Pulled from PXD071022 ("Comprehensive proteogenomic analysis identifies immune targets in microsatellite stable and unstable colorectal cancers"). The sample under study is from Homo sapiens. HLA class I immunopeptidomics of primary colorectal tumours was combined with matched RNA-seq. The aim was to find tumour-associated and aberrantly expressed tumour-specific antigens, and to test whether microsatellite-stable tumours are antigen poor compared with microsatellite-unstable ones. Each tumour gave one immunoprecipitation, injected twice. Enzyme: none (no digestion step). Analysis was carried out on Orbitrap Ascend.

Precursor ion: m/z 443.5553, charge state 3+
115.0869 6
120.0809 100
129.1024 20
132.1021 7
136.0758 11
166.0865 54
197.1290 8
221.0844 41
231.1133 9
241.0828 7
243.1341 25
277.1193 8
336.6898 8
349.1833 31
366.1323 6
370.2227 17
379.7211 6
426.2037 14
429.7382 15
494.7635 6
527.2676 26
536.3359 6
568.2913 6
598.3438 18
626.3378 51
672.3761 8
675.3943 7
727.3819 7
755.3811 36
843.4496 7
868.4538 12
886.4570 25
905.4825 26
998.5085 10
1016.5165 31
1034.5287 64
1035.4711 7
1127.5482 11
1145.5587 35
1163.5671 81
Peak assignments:
y1 +F: 166.09
b2++ +KK: 129.10
b5 +RFD: 675.39
b7 +TE: 905.48
b8 +E: 1034.53
b9 +E: 1163.57
y2-H2O: 277.12
b6-H2O++: 379.72
b8-H2O: 1016.52
b9-H2O: 1145.56
Imm-F: 120.08
Possible sequences:
- KKRFDTEEEF - secure
Modified residues: none | Molecular formula: C59H89N15O20 | Calculated monoisotopic mass: 1327.6408 Da | Cleavages seen: 5 of 9 | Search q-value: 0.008 | Protein: Arginine--tRNA ligase, cytoplasmic (RARS1, P54136) | Precursor neutral mass: 1327.644 Da